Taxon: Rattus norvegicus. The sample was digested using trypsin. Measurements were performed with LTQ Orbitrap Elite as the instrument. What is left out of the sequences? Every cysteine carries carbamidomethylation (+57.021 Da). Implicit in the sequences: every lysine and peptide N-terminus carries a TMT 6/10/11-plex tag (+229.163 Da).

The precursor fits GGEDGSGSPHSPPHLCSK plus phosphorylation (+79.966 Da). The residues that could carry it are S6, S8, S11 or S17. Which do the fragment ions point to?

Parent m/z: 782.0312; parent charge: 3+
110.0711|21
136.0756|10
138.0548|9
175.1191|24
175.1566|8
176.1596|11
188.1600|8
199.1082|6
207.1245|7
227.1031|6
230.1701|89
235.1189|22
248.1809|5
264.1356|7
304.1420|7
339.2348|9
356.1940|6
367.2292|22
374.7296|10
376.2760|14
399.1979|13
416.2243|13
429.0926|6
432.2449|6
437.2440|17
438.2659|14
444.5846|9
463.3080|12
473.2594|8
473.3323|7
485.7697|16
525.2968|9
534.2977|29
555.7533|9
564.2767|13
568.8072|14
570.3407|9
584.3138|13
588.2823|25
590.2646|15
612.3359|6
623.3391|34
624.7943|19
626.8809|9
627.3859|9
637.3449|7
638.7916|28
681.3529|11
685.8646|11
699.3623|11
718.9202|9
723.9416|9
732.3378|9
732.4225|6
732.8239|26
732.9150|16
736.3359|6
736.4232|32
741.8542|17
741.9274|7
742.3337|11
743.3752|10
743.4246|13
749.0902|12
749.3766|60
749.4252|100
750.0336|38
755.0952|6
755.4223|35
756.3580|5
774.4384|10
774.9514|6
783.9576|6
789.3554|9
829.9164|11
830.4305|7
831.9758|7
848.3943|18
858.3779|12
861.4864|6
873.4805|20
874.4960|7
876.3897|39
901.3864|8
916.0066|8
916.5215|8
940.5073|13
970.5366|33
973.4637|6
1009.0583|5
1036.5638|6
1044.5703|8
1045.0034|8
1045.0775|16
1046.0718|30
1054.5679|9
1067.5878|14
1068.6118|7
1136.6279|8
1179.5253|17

Result: site S11, GGEDGSGSPHS(ph)PPHLCSK. Ion evidence (b10++ at 555.7533 and b8 at 876.3897) fits S11, not S8. Putting the modification on S11 matches b6 at 732.3378, b7 at 789.3554 and b8 at 876.3897; putting it on S6 does not. On the basis of y3 at 623.3391, y4 at 736.4232 and y6 at 970.5366, the site that fits is S11, not S17.

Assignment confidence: very high
Labelled peaks:
110.0711  H immonium
230.1701  cleaved tag
376.2760  y1
437.2440  y5++
463.3080  y2
473.2594  b3
485.7697  y6++
525.2968  y7-H2O++
534.2977  y7++
555.7533  b10++
568.8072  y8-H3PO4++
588.2823  b4
590.2646  b11-H3PO4++
623.3391  y3
638.7916  b12-H3PO4++
685.8646  y10-H3PO4++
732.3378  b6
736.4232  y4
749.3766  precursor-H3PO4+++
789.3554  b7
829.9164  y14-H3PO4++
848.3943  a8
858.3779  b8-H2O
873.4805  y5
876.3897  b8
970.5366  y6
1067.5878  y7
1179.5253  b11-H3PO4